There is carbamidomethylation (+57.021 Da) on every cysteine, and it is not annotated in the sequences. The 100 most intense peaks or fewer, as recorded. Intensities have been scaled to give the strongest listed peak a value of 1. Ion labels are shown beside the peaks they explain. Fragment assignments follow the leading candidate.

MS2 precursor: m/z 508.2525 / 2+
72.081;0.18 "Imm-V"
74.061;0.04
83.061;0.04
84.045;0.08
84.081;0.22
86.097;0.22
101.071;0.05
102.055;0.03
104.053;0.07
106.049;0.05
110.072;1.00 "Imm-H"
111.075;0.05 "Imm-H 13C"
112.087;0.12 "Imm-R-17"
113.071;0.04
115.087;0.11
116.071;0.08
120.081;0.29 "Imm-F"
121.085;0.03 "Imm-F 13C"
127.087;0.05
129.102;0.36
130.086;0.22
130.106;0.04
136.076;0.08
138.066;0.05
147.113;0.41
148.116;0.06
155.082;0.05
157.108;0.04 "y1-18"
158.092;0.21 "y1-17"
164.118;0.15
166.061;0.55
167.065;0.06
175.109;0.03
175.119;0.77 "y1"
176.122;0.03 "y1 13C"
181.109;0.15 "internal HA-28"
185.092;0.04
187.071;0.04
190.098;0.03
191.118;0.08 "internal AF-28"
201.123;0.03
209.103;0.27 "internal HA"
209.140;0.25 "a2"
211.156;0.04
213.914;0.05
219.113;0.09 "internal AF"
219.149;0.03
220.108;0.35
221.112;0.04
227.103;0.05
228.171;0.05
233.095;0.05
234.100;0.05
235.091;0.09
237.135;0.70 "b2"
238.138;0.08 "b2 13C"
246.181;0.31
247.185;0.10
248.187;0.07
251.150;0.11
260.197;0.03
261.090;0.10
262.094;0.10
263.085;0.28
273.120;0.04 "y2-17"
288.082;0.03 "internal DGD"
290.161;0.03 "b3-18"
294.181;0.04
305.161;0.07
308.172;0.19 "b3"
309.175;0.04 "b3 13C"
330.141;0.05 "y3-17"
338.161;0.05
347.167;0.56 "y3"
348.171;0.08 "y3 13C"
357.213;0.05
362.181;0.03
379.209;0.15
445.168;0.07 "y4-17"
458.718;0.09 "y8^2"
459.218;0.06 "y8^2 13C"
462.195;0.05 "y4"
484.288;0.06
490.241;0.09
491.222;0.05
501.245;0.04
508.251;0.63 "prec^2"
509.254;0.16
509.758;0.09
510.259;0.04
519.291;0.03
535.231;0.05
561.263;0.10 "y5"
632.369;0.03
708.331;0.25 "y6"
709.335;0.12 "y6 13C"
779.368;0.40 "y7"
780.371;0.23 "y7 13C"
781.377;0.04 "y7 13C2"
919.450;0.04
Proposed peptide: VHAFVDGDR (prob. 99%)
Modifications: none; Molecular formula: C44H66N14O14; Calculated monoisotopic mass: 1014.4883 Da; Precursor mass error: +2.1 ppm; Bonds covered: 7 of 8; Cleavage: one end was not made by the enzyme; Residues the ladder does not order: G7-D8

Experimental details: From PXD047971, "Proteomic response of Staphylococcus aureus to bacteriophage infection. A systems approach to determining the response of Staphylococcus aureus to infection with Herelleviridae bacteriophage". The sample material stems from Staphylococcus aureus. Experimental condition: strain: SA191REV (sequence type 239); material: cells; medium: LB. The digest was prepared with trypsin. The data come from Q Exactive HF.